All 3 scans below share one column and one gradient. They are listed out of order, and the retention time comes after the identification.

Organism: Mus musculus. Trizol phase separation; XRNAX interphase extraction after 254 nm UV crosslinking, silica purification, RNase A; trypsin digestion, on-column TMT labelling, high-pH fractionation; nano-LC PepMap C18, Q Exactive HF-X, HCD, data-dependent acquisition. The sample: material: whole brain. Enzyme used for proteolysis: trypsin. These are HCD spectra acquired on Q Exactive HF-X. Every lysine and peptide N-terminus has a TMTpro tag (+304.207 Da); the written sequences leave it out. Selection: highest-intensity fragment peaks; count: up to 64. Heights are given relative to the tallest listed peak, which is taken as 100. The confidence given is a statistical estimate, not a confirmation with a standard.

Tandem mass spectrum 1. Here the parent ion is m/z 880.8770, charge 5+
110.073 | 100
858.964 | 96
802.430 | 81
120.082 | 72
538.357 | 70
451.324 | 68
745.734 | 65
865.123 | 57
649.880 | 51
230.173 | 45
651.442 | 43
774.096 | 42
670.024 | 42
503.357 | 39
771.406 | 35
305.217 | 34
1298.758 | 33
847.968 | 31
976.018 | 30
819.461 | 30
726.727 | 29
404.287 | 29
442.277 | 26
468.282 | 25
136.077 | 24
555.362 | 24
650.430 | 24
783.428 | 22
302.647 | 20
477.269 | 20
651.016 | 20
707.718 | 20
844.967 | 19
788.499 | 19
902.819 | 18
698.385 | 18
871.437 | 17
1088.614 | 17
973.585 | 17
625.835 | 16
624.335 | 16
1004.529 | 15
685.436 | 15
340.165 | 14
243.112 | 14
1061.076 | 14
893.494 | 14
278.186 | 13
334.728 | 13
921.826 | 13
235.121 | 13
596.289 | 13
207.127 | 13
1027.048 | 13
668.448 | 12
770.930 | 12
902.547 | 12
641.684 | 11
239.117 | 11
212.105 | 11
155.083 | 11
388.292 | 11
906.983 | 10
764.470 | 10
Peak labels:
- 110.073: immonium H
- 120.082: immonium F
- 155.083: internal-GP
- 207.127: internal-PH-CO
- 212.105: internal-GPG
- 235.121: internal-PH
- 243.112: internal-GGQ
- 305.217: intact tag
- 340.165: internal-PGGQ
- 451.324: y1
- 477.269: b2
- 538.357: y2
- 624.335: b3
- 625.835: b8++
- 649.880: y9++
- 651.016: b14+++
- 651.442: y3
- 670.024: b15+++
- 707.718: b16+++
- 726.727: b17+++
- 745.734: b18+++
- 770.930: y12++
- 771.406: b4
- 783.428: b19+++
- 788.499: y4
- 802.430: b20+++
- 819.461: y13++
- 847.968: y14++
- 858.964: b12++
- 865.123: b22+++
- 902.547: y5
- 902.819: b23+++
- 921.826: b24+++
- 973.585: y6
- 976.018: b14++
- 1004.529: b15++
- 1027.048: y18++
- 1061.076: b16++
- 1088.614: y7
- 1298.758: y9
Assignment: GDFFPPERPQQLPHGLGGIGMGLGPGGQPIDANHLSK
Estimated probability: 0.99
tR = 82.2 min

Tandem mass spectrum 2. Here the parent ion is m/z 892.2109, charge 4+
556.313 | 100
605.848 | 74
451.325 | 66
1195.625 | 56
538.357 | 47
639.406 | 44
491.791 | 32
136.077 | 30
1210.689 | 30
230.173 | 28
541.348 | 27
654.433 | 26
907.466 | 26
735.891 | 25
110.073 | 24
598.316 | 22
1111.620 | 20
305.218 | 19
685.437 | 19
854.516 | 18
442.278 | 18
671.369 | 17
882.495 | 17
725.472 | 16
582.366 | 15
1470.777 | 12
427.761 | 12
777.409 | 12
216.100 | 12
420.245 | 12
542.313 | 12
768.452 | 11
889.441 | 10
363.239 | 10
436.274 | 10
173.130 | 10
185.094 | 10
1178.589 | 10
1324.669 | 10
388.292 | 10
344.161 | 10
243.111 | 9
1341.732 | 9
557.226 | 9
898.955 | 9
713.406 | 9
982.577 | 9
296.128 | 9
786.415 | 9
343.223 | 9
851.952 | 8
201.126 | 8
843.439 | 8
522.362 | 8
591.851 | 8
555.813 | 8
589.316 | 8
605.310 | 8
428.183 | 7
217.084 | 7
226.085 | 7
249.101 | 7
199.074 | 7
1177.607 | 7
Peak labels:
- 110.073: immonium H
- 173.130: internal-SI-CO
- 185.094: internal-PS
- 199.074: internal-ES-H2O
- 201.126: internal-SI
- 216.100: internal-TN
- 217.084: internal-ES
- 243.111: internal-NQ
- 305.218: intact tag
- 344.161: internal-TNQ
- 363.239: b4++
- 427.761: b5++
- 428.183: internal-PSEN
- 442.278: b1
- 451.325: y1
- 491.791: b6++
- 538.357: y2
- 541.348: b2
- 556.313: b7++
- 557.226: internal-PSENE
- 589.316: y8-H2O++
- 598.316: y8++
- 605.848: b8++
- 639.406: y3
- 654.433: b3
- 671.369: b9++
- 725.472: b4
- 735.891: b10++
- 768.452: y4
- 777.409: b11-H2O++
- 786.415: b11++
- 843.439: b12++
- 854.516: b5
- 882.495: y5
- 898.955: b13-NH3++
- 907.466: b13++
- 982.577: b6
- 1111.620: b7
- 1177.607: y8-H2O
- 1178.589: y8-NH3
- 1195.625: y8
- 1210.689: b8
- 1324.669: y9
- 1341.732: b9
- 1470.777: b10
Assignment: HVIAEQEVMETNQVESIEPSENETSK
Estimated probability: 0.99
tR = 65.7 min

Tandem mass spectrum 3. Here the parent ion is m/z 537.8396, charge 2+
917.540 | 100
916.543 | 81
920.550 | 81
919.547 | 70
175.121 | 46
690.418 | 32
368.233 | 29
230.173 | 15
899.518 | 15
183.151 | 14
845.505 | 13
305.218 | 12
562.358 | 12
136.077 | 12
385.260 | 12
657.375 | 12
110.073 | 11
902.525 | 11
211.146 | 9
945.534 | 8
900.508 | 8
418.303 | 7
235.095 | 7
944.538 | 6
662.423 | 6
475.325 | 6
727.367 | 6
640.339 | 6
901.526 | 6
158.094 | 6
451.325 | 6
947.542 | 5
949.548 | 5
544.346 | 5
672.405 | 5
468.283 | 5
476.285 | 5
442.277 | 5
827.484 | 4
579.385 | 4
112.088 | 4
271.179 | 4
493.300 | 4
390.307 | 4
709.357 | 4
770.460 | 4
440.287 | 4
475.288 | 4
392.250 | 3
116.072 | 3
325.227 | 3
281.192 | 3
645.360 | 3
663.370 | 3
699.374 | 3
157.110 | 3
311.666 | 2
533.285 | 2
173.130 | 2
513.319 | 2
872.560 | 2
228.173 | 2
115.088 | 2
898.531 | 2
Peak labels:
- 112.088: immonium R-NH3
- 157.110: y1-H2O
- 158.094: y1-NH3
- 175.121: y1
- 271.179: y2-NH3
- 305.218: intact tag
- 368.233: y3-NH3
- 385.260: y3
- 390.307: a1
- 418.303: b1
- 475.325: b2
- 513.319: y4
- 544.346: b3-H2O
- 562.358: b3
- 657.375: y6
- 662.423: a4
- 672.405: b4-H2O
- 690.418: b4
Assignment: LGSQPIR
Estimated probability: 0.90
tR = 41.1 min